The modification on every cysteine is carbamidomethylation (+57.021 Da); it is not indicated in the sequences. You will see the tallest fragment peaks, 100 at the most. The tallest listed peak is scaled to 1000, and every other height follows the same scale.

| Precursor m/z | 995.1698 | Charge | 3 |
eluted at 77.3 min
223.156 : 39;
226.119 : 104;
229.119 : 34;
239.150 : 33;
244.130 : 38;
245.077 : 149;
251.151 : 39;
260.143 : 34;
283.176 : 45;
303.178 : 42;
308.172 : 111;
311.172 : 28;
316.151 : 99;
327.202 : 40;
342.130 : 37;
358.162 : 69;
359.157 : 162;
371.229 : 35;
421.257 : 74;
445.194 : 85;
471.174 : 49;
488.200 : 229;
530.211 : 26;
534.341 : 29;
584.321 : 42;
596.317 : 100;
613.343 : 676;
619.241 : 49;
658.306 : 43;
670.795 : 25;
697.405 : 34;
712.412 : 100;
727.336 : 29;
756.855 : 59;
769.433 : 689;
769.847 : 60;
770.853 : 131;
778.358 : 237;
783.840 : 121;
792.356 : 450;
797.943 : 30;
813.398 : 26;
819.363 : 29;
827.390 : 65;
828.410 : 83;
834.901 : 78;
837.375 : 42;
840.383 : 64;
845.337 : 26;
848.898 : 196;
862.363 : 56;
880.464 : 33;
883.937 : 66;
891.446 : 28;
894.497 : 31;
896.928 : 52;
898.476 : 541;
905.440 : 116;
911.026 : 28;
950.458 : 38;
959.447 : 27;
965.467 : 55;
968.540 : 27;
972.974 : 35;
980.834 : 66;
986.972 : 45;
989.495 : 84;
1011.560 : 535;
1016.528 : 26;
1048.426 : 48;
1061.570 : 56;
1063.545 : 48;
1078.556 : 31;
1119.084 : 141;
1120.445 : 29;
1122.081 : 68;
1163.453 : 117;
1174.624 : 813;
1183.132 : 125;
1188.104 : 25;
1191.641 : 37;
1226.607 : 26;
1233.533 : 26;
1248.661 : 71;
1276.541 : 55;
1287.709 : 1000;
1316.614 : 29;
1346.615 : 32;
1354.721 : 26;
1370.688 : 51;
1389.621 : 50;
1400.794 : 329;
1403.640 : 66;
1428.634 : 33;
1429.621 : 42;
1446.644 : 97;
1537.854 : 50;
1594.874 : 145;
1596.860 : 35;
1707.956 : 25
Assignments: int HI-28 223.156, b2-18 226.119, int ID 229.119, b2 244.130, int DE 245.077, int HI 251.151, int MK 260.143, y2 303.178, int IGH 308.172, int VPN 311.172, int IDE 358.162, b3 359.157, int LIGH 421.257, b4 488.200, y5-17 596.317, y5 613.343, b5 619.241, y6 712.412, y7 769.433, b14-17(2+) 783.840, b14(2+) 792.356, y14(2+) 797.943, b15-17(2+) 840.383, b7-17 845.337, b15(2+) 848.898, b7 862.363, y8-18 880.464, b16-17(2+) 896.928, y8 898.476, b16(2+) 905.440, y16(2+) 911.026, y17(2+) 968.540, b17(2+) 986.972, prec-17(3+) 989.495, y9 1011.560, b9 1048.426, y19(2+) 1061.570, y20(2+) 1119.084, b10 1163.453, y10 1174.624, y21(2+) 1183.132, y22(2+) 1248.661, b11 1276.541, y11 1287.709, y24(2+) 1370.688, b12 1389.621, y12 1400.794, b13-18 1428.634, b13-17 1429.621, b13 1446.644, y13 1537.854, y14 1594.874, y15 1707.956
Top candidate: (carb)-SIDEMKDADDLIGHILYLEGVPNVQR
Confidence in the match: highly likely, 85%
Lower-ranked matches: none in contention
Modifications: carbamylation on the N-terminus
Formula: C129H207N35O44S
Mass error: +4.0 ppm
Intensity explained: 78%
Cleavages seen: 20 of 25
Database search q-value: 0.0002

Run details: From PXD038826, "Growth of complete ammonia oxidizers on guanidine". Source species: Candidatus Nitrospira inopinata. Proteolytic enzyme: trypsin. Fragmentation: HCD; instrument: Q Exactive HF.